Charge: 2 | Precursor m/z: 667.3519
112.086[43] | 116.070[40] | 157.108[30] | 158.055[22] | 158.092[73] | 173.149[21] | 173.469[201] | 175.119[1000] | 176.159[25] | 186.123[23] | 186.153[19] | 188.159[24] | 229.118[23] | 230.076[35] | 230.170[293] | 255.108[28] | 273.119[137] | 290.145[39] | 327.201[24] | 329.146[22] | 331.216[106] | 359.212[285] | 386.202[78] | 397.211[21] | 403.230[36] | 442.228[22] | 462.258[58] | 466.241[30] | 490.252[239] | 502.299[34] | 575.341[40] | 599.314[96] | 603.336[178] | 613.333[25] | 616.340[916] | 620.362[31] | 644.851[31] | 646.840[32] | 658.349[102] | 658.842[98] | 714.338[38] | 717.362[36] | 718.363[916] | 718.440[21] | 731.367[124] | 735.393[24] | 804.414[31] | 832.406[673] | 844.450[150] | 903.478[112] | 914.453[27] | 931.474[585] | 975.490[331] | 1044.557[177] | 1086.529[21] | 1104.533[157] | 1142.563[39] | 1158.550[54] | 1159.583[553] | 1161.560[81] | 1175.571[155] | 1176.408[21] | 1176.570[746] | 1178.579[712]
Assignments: y1 +R (175.119) | y2 +D (290.145) | y3 +I (403.230) | y4 +V (502.299) | y5 +N (616.340) | y6 +D (731.367) | y7 +I (844.450) | y8 +M (975.490) | b1 +[+229.1629]-E (359.212) | b2 +M (490.252) | b3 +I (603.336) | b4 +D (718.363) | b5 +N (832.406) | b6 +V (931.474) | b7 +I (1044.557) | b8 +D (1159.583) | y1-H2O (157.108) | y1-NH3 (158.092) | y2-NH3 (273.119) | y3-NH3 (386.202) | y5-NH3 (599.314) | y6-NH3 (714.338) | b6-NH3 (914.453) | b8-NH3 (1142.563) | a1 (331.216) | a2 (462.258) | a3 (575.341) | a5 (804.414) | a6 (903.478) | prec-H2O²⁺ (658.349) | prec-NH3²⁺ (658.842) | internal ID (229.118) | internal DN (230.076) | internal NVI (327.201) | internal DNV (329.146) | internal IDNV (442.228) | imm. R-NH3 (112.086) | tag ion (230.170)
Candidate peptides: {"[+229.1629]-EMIDNVIDR": "high, 99%"}
Mods: a TMT 6/10/11-plex tag on the N-terminus | Formula: C53[13C]4H97N14[15N]O19S | Theoretical neutral mass: 1332.6910 Da | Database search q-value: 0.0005 | Source protein: Tubulin alpha chain (CTHT_0073290, G0SHT4) | Position in protein: 114-122 | Taxon: Chaetomium thermophilum | Neutral mass: 1332.689 Da

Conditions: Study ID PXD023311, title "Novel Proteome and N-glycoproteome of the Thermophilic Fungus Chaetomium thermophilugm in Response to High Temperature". Source species: Thermochaetoides thermophila. Experimental condition: strain: CGMCC 3.17990; material: mycelium; medium: CCM medium; time: 3 days growth; temperature: 30, 50 and 55 °C mixed in one TMT set; fraction: 5. Protease for the digest: trypsin. Mass spectrometer Q Exactive Plus, fragmentation HCD.